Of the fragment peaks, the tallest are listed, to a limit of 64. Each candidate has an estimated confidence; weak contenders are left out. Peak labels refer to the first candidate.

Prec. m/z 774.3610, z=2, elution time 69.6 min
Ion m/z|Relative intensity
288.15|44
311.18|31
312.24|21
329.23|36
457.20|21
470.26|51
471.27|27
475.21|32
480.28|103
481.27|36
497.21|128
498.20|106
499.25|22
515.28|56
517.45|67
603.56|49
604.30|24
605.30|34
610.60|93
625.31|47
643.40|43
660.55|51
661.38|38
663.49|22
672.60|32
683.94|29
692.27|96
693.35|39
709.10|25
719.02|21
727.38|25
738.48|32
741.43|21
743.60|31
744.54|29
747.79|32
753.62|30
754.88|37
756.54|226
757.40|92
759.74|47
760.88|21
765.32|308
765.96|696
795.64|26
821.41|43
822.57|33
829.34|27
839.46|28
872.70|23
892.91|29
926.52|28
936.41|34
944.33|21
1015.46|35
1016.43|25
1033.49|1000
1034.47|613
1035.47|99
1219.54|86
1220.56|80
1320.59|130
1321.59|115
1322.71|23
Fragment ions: y6 = 605.30; y7 +S = 692.27; y8 +E = 821.41; y9 +D = 936.41; y10 +P = 1033.49; y11 +W = 1219.54; y11^2+ = 610.60; y12 +T = 1320.59; b3 +QVT = 329.23; b4 +W = 515.28; b6 +PD = 727.38; y10-H2O = 1015.46; b3-H2O = 311.18; b4-H2O = 497.21; b7-NH3 = 839.46; precursor-H2O^2+ = 765.32; y7 isotope = 693.35; y10 isotope = 1034.47; y11 isotope = 1220.56; y12 isotope = 1321.59
Candidate: QVTWPDESKAGGSW, 99%
Calculated monoisotopic mass: 1546.7052 Da; Explained intensity: 54%; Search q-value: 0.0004; Taxon: Homo sapiens; Observed mass: 1546.707 Da

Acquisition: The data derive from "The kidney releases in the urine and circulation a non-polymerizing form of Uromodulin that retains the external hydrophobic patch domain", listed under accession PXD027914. Source species: Homo sapiens. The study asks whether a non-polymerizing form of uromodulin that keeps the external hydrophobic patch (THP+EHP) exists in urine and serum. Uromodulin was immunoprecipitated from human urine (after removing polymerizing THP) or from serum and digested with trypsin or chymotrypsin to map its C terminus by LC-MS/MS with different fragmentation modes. Immunoprecipitation with anti-THP+EHP antibody; urea denaturation, TCEP reduction, chloroacetamide alkylation, PNGase F deglycosylation, trypsin/LysC or chymotrypsin digestion, C18 cleanup; Orbitrap Fusion Lumos (CID or EThcD) or Exploris 480 with FAIMS. The sample: method: Orbitrap Fusion Lumos, chymotrypsin digest, CID. Proteins were subjected to digestion with chymotrypsin. Fragmentation was carried out by CID. Low-resolution MS/MS; allow 0.5 m/z on fragment masses.